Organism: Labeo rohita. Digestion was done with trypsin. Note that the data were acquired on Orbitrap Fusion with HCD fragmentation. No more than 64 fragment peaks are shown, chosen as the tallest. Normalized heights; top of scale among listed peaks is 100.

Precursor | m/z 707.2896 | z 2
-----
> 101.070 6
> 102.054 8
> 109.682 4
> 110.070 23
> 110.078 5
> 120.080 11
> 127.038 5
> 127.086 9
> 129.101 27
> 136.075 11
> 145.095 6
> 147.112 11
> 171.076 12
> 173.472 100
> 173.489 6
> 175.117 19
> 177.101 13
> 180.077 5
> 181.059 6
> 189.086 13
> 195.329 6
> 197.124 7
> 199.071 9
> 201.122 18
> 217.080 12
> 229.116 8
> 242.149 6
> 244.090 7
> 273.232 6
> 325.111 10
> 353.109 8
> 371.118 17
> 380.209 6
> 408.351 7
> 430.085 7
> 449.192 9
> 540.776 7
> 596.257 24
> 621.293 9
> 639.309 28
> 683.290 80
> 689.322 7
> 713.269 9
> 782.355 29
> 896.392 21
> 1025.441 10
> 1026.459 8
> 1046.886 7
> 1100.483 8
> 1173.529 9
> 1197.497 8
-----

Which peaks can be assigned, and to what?
y1 = 175.117, y3 = 449.192, y4 = 596.257, y5 = 683.290, y6 = 782.355, y7 = 896.392, y8 = 1025.441, y10 = 1197.497, b2 = 217.080, b2-H2O = 199.071, b4-H2O = 371.118, b7-H2O = 713.269, a1 = 102.054, a2 = 189.086, immonium F = 120.080

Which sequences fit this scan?
ESGDENVSFNC(cam)R (0.99)